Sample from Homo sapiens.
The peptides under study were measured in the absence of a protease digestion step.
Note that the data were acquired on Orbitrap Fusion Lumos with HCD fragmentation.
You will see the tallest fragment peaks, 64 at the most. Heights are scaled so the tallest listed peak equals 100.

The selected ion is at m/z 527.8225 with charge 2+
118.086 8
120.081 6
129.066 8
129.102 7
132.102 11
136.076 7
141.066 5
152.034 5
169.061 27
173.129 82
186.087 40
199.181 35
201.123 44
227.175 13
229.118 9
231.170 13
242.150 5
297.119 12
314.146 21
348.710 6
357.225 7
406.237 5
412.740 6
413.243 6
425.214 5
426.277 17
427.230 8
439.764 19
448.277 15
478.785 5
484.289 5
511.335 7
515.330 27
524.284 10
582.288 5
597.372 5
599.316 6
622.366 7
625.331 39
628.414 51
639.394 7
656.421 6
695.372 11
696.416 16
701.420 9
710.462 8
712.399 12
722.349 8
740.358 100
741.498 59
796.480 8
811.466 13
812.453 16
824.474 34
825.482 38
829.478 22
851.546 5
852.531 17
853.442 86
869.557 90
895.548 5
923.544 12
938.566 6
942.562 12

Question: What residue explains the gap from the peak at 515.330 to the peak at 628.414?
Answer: That is a gap of 113.084, so it matches leucine or isoleucine (L/I) (residue mass 113.084).

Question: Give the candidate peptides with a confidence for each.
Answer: GQQLLRQVL (0.99)

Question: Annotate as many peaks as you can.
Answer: 132.10 is y1, 169.06 is b2-NH3, 186.09 is b2, 231.17 is y2, 297.12 is b3-NH3, 314.15 is b3, 348.71 is b6^2, 412.74 is b7^2, 427.23 is b4, 511.34 is int QLLR, 515.33 is y4, 628.41 is y5, 696.42 is b6, 741.50 is y6, 796.48 is a7, 824.47 is b7, 852.53 is y7-NH3, 869.56 is y7, 895.55 is a8, 923.54 is b8
Probable second peptide in the scan: SLIDTVRSY [z=2] - 201.12 is b2, 425.21 is y3, 524.28 is y4, 625.33 is y5, 740.36 is y6, 853.44 is y7